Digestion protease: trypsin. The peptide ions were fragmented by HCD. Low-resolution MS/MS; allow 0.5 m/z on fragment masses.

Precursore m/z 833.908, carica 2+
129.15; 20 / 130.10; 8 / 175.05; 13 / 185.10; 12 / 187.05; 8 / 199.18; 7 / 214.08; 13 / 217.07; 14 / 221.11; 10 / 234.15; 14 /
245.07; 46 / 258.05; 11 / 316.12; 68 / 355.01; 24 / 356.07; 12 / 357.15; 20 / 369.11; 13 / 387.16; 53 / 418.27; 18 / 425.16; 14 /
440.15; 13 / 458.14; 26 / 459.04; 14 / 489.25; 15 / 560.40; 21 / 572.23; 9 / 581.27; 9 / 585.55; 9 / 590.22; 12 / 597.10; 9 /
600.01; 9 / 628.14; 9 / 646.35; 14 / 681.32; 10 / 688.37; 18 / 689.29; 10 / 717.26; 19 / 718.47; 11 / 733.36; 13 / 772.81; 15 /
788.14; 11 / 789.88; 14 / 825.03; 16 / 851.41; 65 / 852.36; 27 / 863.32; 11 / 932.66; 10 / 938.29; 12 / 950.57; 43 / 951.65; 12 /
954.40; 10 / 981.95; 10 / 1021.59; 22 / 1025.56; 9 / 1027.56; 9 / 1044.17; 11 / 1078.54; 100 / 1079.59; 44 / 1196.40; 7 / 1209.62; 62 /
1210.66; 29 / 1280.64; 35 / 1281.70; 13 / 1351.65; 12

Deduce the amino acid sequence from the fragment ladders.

The precursor has m/z 833.908 and charge 2+, which gives a neutral mass of 1665.801 Da.

The y ions, taken from the C-terminus, build up from water plus a proton (19.018):
y2 234.15: +215.13 = a gap that fits K/Q + S, or N + T (order open)
y4 418.27: +184.12 = a gap that fits A + L/I, or P + S (order open)
y5 489.25: +70.98 = A
y6 560.40: +71.15 = A
y7 688.37: +127.97 = K/Q
y8 851.41: +163.04 = Y
y9 950.57: +99.16 = V
y10 1021.59: +71.02 = A
y11 1078.54: +56.95 = G
y12 1209.62: +131.08 = M
y13 1280.64: +71.02 = A
y14 1351.65: +71.01 = A
Last y ion to whole peptide (MH+): 315.16 = a gap that fits E + W (order open)

For the b series, read from the N-terminus and start from a proton (1.007):
b2 245.07: +244.06 = a gap that fits D + E, or F + P, or L/I + M, or M(+15.99) + P (order open)
b3 316.12: +71.05 = A
b4 387.16: +71.04 = A
b5 458.14: +70.98 = A
b7 646.35: +188.21 = a gap that fits G + M, or S + T (order open)
b8 717.26: +70.91 = A

Together the steps give (244.06 Da)AAAMGAVY(K/Q)AA(184.12 Da)(215.13 Da), with each open stretch written as its mass.

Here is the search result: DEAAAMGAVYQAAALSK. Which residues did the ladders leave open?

244.06 Da is DE, whose residues add up to 244.070.
184.12 Da is AL, whose residues add up to 184.121.
215.13 Da is SK, whose residues add up to 215.127.
Total: 1665.803 Da calculated, 1665.801 Da from the precursor.

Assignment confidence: 0.99
Assignments: 234.15 = y(2); 418.27 = y(4); 489.25 = y(5); 560.40 = y(6); 688.37 = y(7); 851.41 = y(8); 950.57 = y(9); 1021.59 = y(10); 1078.54 = y(11); 1209.62 = y(12); 1280.64 = y(13); 1351.65 = y(14); 245.07 = b(2); 316.12 = b(3); 387.16 = b(4); 458.14 = b(5); 646.35 = b(7); 717.26 = b(8); 129.15 = y(1)-H2O; 369.11 = b(4)-H2O; 440.15 = b(5)-H2O; 628.14 = b(7)-H2O; 217.07 = a(2) or y(2)-NH3; 825.03 = p-H2O²⁺; 852.36 = y(8) 13C; 951.65 = y(9) 13C; 1079.59 = y(11) 13C; 1210.66 = y(12) 13C; 1281.70 = y(13) 13C